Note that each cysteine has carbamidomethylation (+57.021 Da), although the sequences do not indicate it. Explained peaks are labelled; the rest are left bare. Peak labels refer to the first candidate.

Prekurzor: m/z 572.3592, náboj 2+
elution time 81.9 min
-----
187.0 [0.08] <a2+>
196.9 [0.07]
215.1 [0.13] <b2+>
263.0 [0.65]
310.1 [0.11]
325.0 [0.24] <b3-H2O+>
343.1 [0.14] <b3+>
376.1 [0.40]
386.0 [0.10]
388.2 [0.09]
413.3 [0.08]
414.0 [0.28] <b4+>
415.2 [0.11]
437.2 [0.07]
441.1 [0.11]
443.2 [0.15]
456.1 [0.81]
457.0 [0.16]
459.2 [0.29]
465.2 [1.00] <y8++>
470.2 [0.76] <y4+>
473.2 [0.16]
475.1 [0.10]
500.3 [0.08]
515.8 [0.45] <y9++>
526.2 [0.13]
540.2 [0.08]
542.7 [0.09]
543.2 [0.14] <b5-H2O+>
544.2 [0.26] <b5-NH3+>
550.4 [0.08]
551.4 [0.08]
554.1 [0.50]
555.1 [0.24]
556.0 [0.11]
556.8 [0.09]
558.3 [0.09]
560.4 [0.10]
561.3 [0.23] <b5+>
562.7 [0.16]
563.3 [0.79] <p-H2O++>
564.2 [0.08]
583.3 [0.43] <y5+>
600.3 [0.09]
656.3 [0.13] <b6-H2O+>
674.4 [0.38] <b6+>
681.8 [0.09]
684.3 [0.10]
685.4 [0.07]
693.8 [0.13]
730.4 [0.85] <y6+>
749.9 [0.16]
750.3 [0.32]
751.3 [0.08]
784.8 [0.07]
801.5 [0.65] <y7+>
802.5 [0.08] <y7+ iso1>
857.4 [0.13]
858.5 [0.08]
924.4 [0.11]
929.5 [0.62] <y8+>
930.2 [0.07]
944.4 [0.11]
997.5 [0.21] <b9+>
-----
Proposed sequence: ITQAFLPLLK, 99%
PTMs: none | Formula: C56H94N12O13 | Monoisotopic mass: 1142.7063 Da | Precursor mass error: -2.2 ppm | Share of listed intensity explained: 53% | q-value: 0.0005 | Stretches of unproven order: P7-L9

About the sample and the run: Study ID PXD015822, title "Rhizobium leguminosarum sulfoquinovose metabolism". organism=Rhizobium cf. leguminosarum. Recorded for this sample: material: whole cell lysate; treatment: sulfoquinovose. Digestion was done with trypsin. The peptide ions were fragmented by CID; the mass spectrometer was LTQ Orbitrap Elite. MS2 resolution: low (0.5 m/z tolerance).